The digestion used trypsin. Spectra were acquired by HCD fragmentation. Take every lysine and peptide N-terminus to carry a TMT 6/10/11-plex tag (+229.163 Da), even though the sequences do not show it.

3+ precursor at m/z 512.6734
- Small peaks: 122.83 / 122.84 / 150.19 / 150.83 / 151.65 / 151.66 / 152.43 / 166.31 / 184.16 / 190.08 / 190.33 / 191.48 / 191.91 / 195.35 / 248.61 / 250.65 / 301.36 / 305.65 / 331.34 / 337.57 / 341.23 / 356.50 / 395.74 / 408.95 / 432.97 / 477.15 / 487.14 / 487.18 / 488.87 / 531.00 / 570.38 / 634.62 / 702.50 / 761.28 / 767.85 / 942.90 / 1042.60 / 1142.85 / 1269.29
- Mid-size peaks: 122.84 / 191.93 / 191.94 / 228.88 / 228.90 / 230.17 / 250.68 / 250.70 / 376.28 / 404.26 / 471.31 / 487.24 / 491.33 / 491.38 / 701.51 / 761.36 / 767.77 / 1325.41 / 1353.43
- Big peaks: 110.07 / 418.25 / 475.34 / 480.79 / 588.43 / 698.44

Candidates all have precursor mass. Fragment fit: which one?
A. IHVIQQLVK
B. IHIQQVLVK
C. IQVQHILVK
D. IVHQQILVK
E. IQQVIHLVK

IQVQHILVK, labeled C. b and y ions with a match: 3 for A, 3 for B, 8 for C, 5 for D and 5 for E.

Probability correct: 99%
Annotated peaks: 110.07 -> immonium H, 698.44 -> b4+, 588.43 -> y3+, 418.25 -> b5++, 475.34 -> y2+, 376.28 -> y1+, 701.51 -> y4+, 471.31 -> b2+, 230.17 -> intact tag, 570.38 -> b3+